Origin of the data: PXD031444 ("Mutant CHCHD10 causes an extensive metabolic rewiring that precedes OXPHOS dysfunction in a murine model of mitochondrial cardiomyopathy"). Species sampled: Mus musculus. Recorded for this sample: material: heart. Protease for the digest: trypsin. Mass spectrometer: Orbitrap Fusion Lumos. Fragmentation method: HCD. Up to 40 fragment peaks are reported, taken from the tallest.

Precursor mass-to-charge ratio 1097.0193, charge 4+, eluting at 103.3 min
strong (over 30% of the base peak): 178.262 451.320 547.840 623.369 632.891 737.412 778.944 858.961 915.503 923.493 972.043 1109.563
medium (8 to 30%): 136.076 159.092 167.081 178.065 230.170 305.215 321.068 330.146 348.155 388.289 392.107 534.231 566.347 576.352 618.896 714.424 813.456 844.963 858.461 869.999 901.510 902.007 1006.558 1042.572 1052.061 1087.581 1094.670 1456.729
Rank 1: [+304.2071]-EK[+304.2071]LDGLYEC[+57.0215]ILC[+57.0215]AC[+57.0215]C[+57.0215]STSC[+57.0215]PSYWWNGDK[+304.2071], probability 99%
Modified residues: a TMTpro tag on the N-terminus, a TMTpro tag on K2, carbamidomethylation on C9, carbamidomethylation on C12, carbamidomethylation on C14, carbamidomethylation on C15, carbamidomethylation on C19 and a TMTpro tag on K28 | Elemental formula: C172[13C]21H293N41[15N]6O58S5 | Share of listed intensity explained: 77% | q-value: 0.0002 | Protein: Succinate dehydrogenase [ubiquinone] iron-sulfur subunit, mitochondrial (Sdhb, Q9CQA3) | Measured neutral mass: 4384.048 Da | Order taken from the database: E1-D4, C14-C19, P20-Y22
Annotated peaks: 858.961 is b9^2, 737.412 is y4, 623.369 is y3, 923.493 is y5, 915.503 is b10^2, 451.320 is y1, 972.043 is b11^2, 778.944 is b8^2, 632.891 is b6^2, 547.840 is b4^2, 1109.563 is y6, 159.092 is immonium W, 714.424 is b7^2, 1094.670 is b4, 136.076 is immonium Y, 1456.729 is y9, 566.347 is y2, 330.146 is internal PSY-18, 348.155 is internal PSY, 1052.061 is b12^2, 305.215 is cleaved tag, 392.107 is internal C[+57.0215]AC[+57.0215], 1087.581 is b13^2, 576.352 is b5^2, 321.068 is internal C[+57.0215]C[+57.0215]